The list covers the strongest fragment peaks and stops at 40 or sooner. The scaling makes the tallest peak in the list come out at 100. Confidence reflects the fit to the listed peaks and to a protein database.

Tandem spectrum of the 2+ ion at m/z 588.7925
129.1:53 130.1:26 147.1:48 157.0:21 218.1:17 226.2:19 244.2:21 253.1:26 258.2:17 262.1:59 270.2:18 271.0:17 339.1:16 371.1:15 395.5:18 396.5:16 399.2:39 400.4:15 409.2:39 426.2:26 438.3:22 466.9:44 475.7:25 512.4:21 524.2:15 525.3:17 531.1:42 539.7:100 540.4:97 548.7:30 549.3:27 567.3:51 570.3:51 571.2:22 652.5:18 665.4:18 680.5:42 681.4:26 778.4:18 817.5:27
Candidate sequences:
- RLS(ph)VEIHDK	fairly confident
- KALLNS(ph)HADK	doubtful
Modifications: phosphorylation on S3; Molecular formula: C47H82N15O18P; Precursor mass error: +0.4 ppm; Share of listed intensity explained: 53%; Neutral mass: 1175.570 Da; Residues whose order the peaks leave open: R1-L2, S3-E5
Annotation, taking the likeliest candidate: [(129.1, "a1"), (147.1, "y1"), (244.2, "y2-H2O"), (253.1, "b2-NH3"), (262.1, "y2"), (270.2, "b2"), (339.1, "b3-H3PO4"), (399.2, "y3"), (409.2, "a3"), (438.3, "b4-H3PO4"), (466.9, "b8-H3PO4++"), (512.4, "y4"), (539.7, "prec-H3PO4++"), (567.3, "b5-H3PO4"), (665.4, "b5"), (680.5, "b6-H3PO4"), (778.4, "b6"), (817.5, "b7-H3PO4")]

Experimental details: Sample species: Mus musculus. Measurements were performed with Orbitrap Fusion Lumos as the instrument. Fragment tolerance: 0.5 m/z.